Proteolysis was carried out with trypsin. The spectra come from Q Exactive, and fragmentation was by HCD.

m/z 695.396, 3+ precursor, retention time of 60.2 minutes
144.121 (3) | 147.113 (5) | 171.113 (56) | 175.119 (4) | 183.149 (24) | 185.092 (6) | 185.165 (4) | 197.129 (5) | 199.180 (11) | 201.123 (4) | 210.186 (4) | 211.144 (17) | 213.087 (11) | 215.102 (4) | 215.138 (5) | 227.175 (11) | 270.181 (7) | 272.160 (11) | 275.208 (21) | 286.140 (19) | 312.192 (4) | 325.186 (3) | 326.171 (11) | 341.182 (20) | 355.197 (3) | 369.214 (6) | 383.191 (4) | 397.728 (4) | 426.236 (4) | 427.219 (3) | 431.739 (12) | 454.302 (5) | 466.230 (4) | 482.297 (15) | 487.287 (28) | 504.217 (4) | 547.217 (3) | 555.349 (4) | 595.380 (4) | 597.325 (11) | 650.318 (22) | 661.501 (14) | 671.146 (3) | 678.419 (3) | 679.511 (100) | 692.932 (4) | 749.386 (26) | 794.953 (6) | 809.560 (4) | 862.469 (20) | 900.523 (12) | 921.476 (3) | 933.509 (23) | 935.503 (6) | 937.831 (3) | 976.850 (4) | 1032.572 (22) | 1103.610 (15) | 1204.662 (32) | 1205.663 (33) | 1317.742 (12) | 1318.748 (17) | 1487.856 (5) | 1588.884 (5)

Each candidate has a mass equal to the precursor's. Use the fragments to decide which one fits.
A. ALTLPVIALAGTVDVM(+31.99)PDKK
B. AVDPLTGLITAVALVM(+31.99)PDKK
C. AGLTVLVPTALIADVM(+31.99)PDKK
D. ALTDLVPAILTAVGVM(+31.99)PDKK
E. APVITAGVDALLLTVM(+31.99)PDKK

AVDPLTGLITAVALVM(+31.99)PDKK, candidate B.

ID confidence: highly likely, 90%
Peaks accounted for:
| m/z | ion |
|---|---|
| 171.11 | b2 |
| 1205.66 | y11 iso1 |
| 1204.66 | y11 |
| 487.29 | y4 |
| 749.39 | y6 |
| 183.15 | internal-PL-CO |
| 933.51 | y8 |
| 1032.57 | y9 |
| 650.32 | y5 |
| 275.21 | y2 |
| 862.47 | y7 |
| 341.18 | internal-PDK |
| 286.14 | b3 |
| 1318.75 | y12 iso1 |
| 211.14 | internal-PL |
| 482.30 | internal-PLTGL |
| 1103.61 | y10 |
| 1317.74 | y12 |
| 431.74 | y7++ |
| 326.17 | internal-DPL |
| 272.16 | internal-LTG |
| 227.18 | internal-LI |
| 597.33 | b6 |
| 213.09 | internal-DP |
| 199.18 | internal-LI-CO |
| 185.09 | internal-DP-CO |
| 369.21 | internal-PLTG |
| 794.95 | y15++ |
| 1588.88 | y15 |
| 1487.86 | y14 |
| 147.11 | y1 |
| 215.14 | internal-LT |
| 197.13 | internal-LT-H2O |
| 595.38 | internal-PLTGLI |
| 312.19 | internal-PLT |
| 215.10 | internal-VD |
| 383.19 | b4 |
| 427.22 | internal-DPLT |
| 355.20 | a4 |